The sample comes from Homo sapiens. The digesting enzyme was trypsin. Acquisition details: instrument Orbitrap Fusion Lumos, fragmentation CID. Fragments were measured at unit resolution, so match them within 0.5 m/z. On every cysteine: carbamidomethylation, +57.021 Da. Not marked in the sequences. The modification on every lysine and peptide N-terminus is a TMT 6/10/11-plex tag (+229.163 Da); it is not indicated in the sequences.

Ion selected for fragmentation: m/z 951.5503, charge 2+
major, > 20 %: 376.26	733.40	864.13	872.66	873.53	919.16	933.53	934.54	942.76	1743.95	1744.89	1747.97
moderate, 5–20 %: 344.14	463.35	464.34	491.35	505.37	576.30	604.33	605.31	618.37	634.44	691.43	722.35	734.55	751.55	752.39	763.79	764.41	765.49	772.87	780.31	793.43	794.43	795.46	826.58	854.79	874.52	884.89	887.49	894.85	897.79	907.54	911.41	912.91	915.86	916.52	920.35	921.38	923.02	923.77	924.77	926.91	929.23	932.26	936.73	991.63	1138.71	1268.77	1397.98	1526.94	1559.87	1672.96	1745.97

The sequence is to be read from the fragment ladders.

The 2+ precursor ion, m/z 951.5503, has neutral mass 1901.086 Da.

y ladder, read from the C-terminal end, beginning with water plus a proton (19.018):
y1 376.26: +357.24 = K(+229.16)
y2 505.37: +129.11 = E
y3 634.44: +129.07 = E
y4 991.63: +357.19 = K(+229.16)
y5 1138.71: +147.08 = F
y(n) 1559.87: +421.16 = a gap of unknown composition
Intact peptide (MH+) less the final y ion: 342.22 = L/I with the terminal +229.16

The b series is read from the N-terminus and starts from a proton (1.007):
b(n) 764.41: +763.40 = a gap of unknown composition
b(n) 911.41: +147.00 = F
b(n) 1268.77: +357.36 = K(+229.16)
b(n) 1397.98: +129.21 = E
b(n) 1526.94: +128.96 = E
(MH+ - H2O) less the final b ion: 357.14 = K(+229.16)

These steps get as far as L[421.16 Da]FKEEK, leaving the gaps open. I and L are not distinguished.

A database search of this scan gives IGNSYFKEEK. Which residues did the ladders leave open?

421.16 = GNSY (calculated 421.160)
The peptide's calculated mass is 1901.087 Da.

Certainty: confident, 99%
Fragment ions: 942.76 (precursor-H2O^2); 376.26 (y1); 1559.87 (y9); 1138.71 (y5); 991.63 (y4); 764.41 (b5); 634.44 (y3); 1526.94 (b9); 1397.98 (b8); 505.37 (y2); 1268.77 (b7); 911.41 (b6)